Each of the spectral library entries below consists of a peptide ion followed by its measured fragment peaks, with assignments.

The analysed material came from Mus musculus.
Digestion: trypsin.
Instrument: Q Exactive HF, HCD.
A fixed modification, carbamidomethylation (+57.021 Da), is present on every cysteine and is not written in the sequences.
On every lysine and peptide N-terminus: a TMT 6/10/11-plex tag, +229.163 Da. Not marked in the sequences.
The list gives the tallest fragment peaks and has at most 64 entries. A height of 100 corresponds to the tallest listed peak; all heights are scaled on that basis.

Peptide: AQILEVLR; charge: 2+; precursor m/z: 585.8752
productMz=120.081, abundance=50.1
productMz=136.076, abundance=7.7
productMz=156.113, abundance=15.3
productMz=158.092, abundance=24.5, ion=y1-NH3
productMz=175.119, abundance=96.6, ion=y1
productMz=195.076, abundance=4.8
productMz=195.113, abundance=6.4
productMz=213.159, abundance=5.2, ion=internal-VL
productMz=228.929, abundance=38.6
productMz=229.119, abundance=6.2, ion=internal-EV
productMz=230.170, abundance=100.0, ion=tag ion
productMz=230.176, abundance=7.9
productMz=236.580, abundance=5.0
productMz=243.134, abundance=9.6, ion=internal-LE
productMz=246.939, abundance=39.6
productMz=248.181, abundance=71.4
productMz=250.030, abundance=4.7
productMz=250.607, abundance=5.4
productMz=258.833, abundance=4.7
productMz=263.905, abundance=15.9
productMz=271.176, abundance=16.1, ion=y2-NH3
productMz=273.212, abundance=27.7, ion=a1
productMz=274.150, abundance=6.6
productMz=281.916, abundance=6.3
productMz=282.206, abundance=5.0
productMz=288.203, abundance=6.0, ion=y2
productMz=291.170, abundance=5.2
productMz=301.207, abundance=25.5, ion=b1
productMz=301.428, abundance=55.7
productMz=307.647, abundance=5.1
productMz=328.853, abundance=9.1
productMz=338.207, abundance=7.0
productMz=342.213, abundance=5.9
productMz=376.276, abundance=7.7
productMz=387.271, abundance=23.3, ion=y3
productMz=401.270, abundance=9.7, ion=a2
productMz=406.282, abundance=4.8
productMz=427.771, abundance=8.9
productMz=428.780, abundance=7.2
productMz=429.266, abundance=73.2, ion=b2
productMz=430.816, abundance=10.6
productMz=491.249, abundance=9.0
productMz=497.303, abundance=16.7
productMz=509.801, abundance=10.2
productMz=514.354, abundance=6.6, ion=a3
productMz=542.350, abundance=68.6, ion=b3
productMz=629.399, abundance=9.7, ion=y5
productMz=644.372, abundance=19.4
productMz=655.433, abundance=35.3, ion=b4
productMz=725.550, abundance=6.7
productMz=725.594, abundance=9.6
productMz=742.483, abundance=8.2, ion=y6
productMz=756.479, abundance=6.6, ion=a5
productMz=784.476, abundance=78.7, ion=b5
productMz=842.470, abundance=5.1
productMz=870.538, abundance=6.7, ion=y7
productMz=883.543, abundance=20.7, ion=b6
productMz=941.480, abundance=5.3
productMz=941.578, abundance=7.2
productMz=942.582, abundance=7.8
productMz=1012.612, abundance=30.5
productMz=1015.622, abundance=22.0
productMz=1016.621, abundance=23.1
productMz=1043.657, abundance=4.6
Conf.: 0.99

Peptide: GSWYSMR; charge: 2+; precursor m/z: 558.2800
productMz=134.993, abundance=5.9
productMz=136.076, abundance=85.7, ion=immonium Y
productMz=143.082, abundance=15.9
productMz=158.093, abundance=46.5, ion=y1-NH3
productMz=159.092, abundance=33.5, ion=immonium W
productMz=169.134, abundance=6.6
productMz=174.070, abundance=17.5
productMz=175.119, abundance=100.0, ion=y1
productMz=178.053, abundance=8.9
productMz=183.149, abundance=11.1
productMz=186.153, abundance=6.3
productMz=188.160, abundance=12.6
productMz=191.085, abundance=14.3, ion=internal-SM-CO
productMz=211.144, abundance=5.3
productMz=217.095, abundance=5.3
productMz=219.080, abundance=7.6, ion=internal-SM
productMz=230.170, abundance=67.6, ion=tag ion
productMz=230.177, abundance=5.0
productMz=246.124, abundance=6.5, ion=internal-SW-CO
productMz=247.177, abundance=6.3
productMz=248.107, abundance=6.5
productMz=248.181, abundance=99.8
productMz=248.187, abundance=10.2
productMz=260.107, abundance=6.5
productMz=274.119, abundance=11.7, ion=internal-SW
productMz=287.192, abundance=18.5, ion=b1
productMz=289.133, abundance=17.4, ion=y2-NH3
productMz=301.424, abundance=12.0
productMz=306.159, abundance=7.6, ion=y2
productMz=313.129, abundance=4.7
productMz=322.155, abundance=7.0
productMz=330.192, abundance=6.3
productMz=333.188, abundance=5.0
productMz=343.254, abundance=5.5
productMz=346.229, abundance=14.2, ion=a2
productMz=354.213, abundance=6.2
productMz=374.224, abundance=42.1, ion=b2
productMz=375.179, abundance=7.4, ion=y3-H2O
productMz=376.165, abundance=9.7, ion=y3-NH3
productMz=384.182, abundance=7.4
productMz=393.191, abundance=8.4, ion=y3
productMz=446.272, abundance=5.5
productMz=473.274, abundance=5.0
productMz=473.776, abundance=5.2
productMz=503.285, abundance=6.8
productMz=532.308, abundance=39.0, ion=a3
productMz=539.228, abundance=6.7, ion=y4-NH3
productMz=543.325, abundance=10.9
productMz=556.255, abundance=9.9, ion=y4
productMz=560.303, abundance=55.6, ion=b3
productMz=562.366, abundance=6.4
productMz=659.374, abundance=5.0
productMz=695.372, abundance=24.1, ion=a4
productMz=723.366, abundance=32.0, ion=b4
productMz=742.333, abundance=5.5, ion=y5
productMz=746.407, abundance=11.5
productMz=782.404, abundance=10.3, ion=a5
productMz=792.388, abundance=11.0, ion=b5-H2O
productMz=810.399, abundance=19.6, ion=b5
productMz=940.403, abundance=5.9
productMz=957.424, abundance=11.4
productMz=958.423, abundance=39.4
productMz=958.510, abundance=8.0
productMz=961.433, abundance=10.9
Conf.: 0.99

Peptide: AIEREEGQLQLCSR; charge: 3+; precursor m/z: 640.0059
productMz=133.043, abundance=42.7, ion=immonium C(cam)
productMz=158.092, abundance=52.6, ion=y1-NH3
productMz=169.061, abundance=16.5
productMz=175.119, abundance=100.0, ion=y1
productMz=186.087, abundance=28.6, ion=internal-GQ
productMz=188.160, abundance=13.6
productMz=197.129, abundance=22.2
productMz=213.696, abundance=41.7
productMz=213.729, abundance=11.6
productMz=220.075, abundance=17.0, ion=internal-CS-CO
productMz=225.124, abundance=12.3
productMz=230.170, abundance=82.8, ion=tag ion
productMz=242.150, abundance=36.9, ion=internal-QL
productMz=245.125, abundance=33.4, ion=y2-NH3
productMz=248.070, abundance=22.5, ion=internal-CS
productMz=251.114, abundance=24.4
productMz=254.150, abundance=11.2
productMz=262.151, abundance=47.3, ion=y2
productMz=269.124, abundance=23.5
productMz=273.212, abundance=18.8, ion=a1
productMz=274.122, abundance=17.5, ion=internal-LC
productMz=297.120, abundance=12.9
productMz=301.207, abundance=69.6, ion=b1
productMz=301.430, abundance=11.5
productMz=376.276, abundance=12.6
productMz=386.297, abundance=13.5, ion=a2
productMz=405.155, abundance=46.9, ion=y3-NH3
productMz=414.291, abundance=67.1, ion=b2
productMz=422.181, abundance=58.0, ion=y3
productMz=465.267, abundance=22.5
productMz=479.264, abundance=16.5, ion=b6++
productMz=518.239, abundance=14.9, ion=y4-NH3
productMz=535.266, abundance=68.7, ion=y4
productMz=543.334, abundance=63.3, ion=b3
productMz=557.806, abundance=17.9
productMz=560.361, abundance=20.8
productMz=571.804, abundance=59.3, ion=b8++
productMz=607.889, abundance=48.7
productMz=614.348, abundance=19.3
productMz=628.346, abundance=25.3, ion=b9++
productMz=636.859, abundance=15.9
productMz=646.297, abundance=33.9, ion=y5-NH3
productMz=654.415, abundance=15.3
productMz=663.324, abundance=73.1, ion=y5
productMz=678.378, abundance=25.4
productMz=682.409, abundance=53.8, ion=b4-NH3
productMz=692.376, abundance=47.2, ion=b10++
productMz=776.409, abundance=67.7, ion=y6
productMz=783.456, abundance=12.3
productMz=811.452, abundance=49.1, ion=b5-NH3
productMz=871.928, abundance=11.9
productMz=880.441, abundance=13.4
productMz=880.942, abundance=31.5
productMz=904.467, abundance=11.6, ion=y7
productMz=940.493, abundance=15.0, ion=b6-NH3
productMz=944.460, abundance=12.6, ion=y8-NH3
productMz=961.488, abundance=65.9, ion=y8
productMz=997.515, abundance=12.3, ion=b7-NH3
productMz=1057.643, abundance=11.4
productMz=1072.518, abundance=11.1, ion=y9-H2O
productMz=1090.531, abundance=28.0, ion=y9
productMz=1125.571, abundance=17.9, ion=b8-NH3
productMz=1142.600, abundance=13.1, ion=b8
productMz=1219.575, abundance=27.4, ion=y10
Conf.: 0.99

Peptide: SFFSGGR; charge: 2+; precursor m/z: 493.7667
productMz=120.081, abundance=100.0, ion=immonium F
productMz=145.061, abundance=3.5, ion=internal-SG
productMz=157.109, abundance=5.6, ion=y1-H2O
productMz=158.092, abundance=60.8, ion=y1-NH3
productMz=172.108, abundance=10.7
productMz=173.092, abundance=6.6
productMz=173.150, abundance=2.9
productMz=175.119, abundance=44.7, ion=y1
productMz=186.153, abundance=8.8
productMz=188.160, abundance=13.4
productMz=198.087, abundance=5.7
productMz=207.113, abundance=7.0, ion=internal-FS-CO
productMz=214.129, abundance=26.0, ion=y2-H2O
productMz=214.135, abundance=2.8
productMz=215.114, abundance=18.0, ion=y2-NH3
productMz=217.097, abundance=2.8, ion=internal-FS-H2O
productMz=230.170, abundance=86.4, ion=tag ion
productMz=230.176, abundance=6.7
productMz=232.140, abundance=3.3, ion=y2
productMz=235.107, abundance=17.9, ion=internal-FS
productMz=248.181, abundance=35.2
productMz=248.187, abundance=4.1
productMz=254.125, abundance=2.8
productMz=259.108, abundance=2.7
productMz=267.149, abundance=14.8, ion=internal-FF-CO
productMz=272.135, abundance=19.4, ion=y3-NH3
productMz=274.118, abundance=3.1
productMz=288.134, abundance=3.3
productMz=289.162, abundance=11.4, ion=y3
productMz=289.207, abundance=13.4, ion=a1
productMz=295.144, abundance=7.1, ion=internal-FF
productMz=301.422, abundance=8.1
productMz=301.432, abundance=3.0
productMz=316.162, abundance=5.5
productMz=317.202, abundance=39.8, ion=b1
productMz=329.239, abundance=6.0
productMz=337.924, abundance=10.9
productMz=341.157, abundance=3.4
productMz=343.254, abundance=6.0
productMz=359.167, abundance=21.7, ion=y4-NH3
productMz=376.194, abundance=18.8, ion=y4
productMz=376.275, abundance=12.4
productMz=436.275, abundance=14.1, ion=a2
productMz=446.260, abundance=2.8, ion=b2-H2O
productMz=464.270, abundance=58.1, ion=b2
productMz=489.208, abundance=2.7
productMz=506.236, abundance=8.7, ion=y5-NH3
productMz=523.262, abundance=9.5, ion=y5
productMz=583.344, abundance=19.4, ion=a3
productMz=584.280, abundance=2.7
productMz=611.339, abundance=33.2, ion=b3
productMz=670.330, abundance=9.1, ion=y6
productMz=670.377, abundance=8.3, ion=a4
productMz=698.370, abundance=14.5, ion=b4
productMz=755.392, abundance=11.3, ion=b5
productMz=757.362, abundance=16.8
productMz=810.387, abundance=6.2
productMz=812.376, abundance=6.3
productMz=812.416, abundance=2.8, ion=b6
productMz=814.389, abundance=6.9
productMz=828.399, abundance=28.2
productMz=829.399, abundance=34.2
productMz=831.408, abundance=21.3
productMz=832.407, abundance=24.2
Conf.: 0.99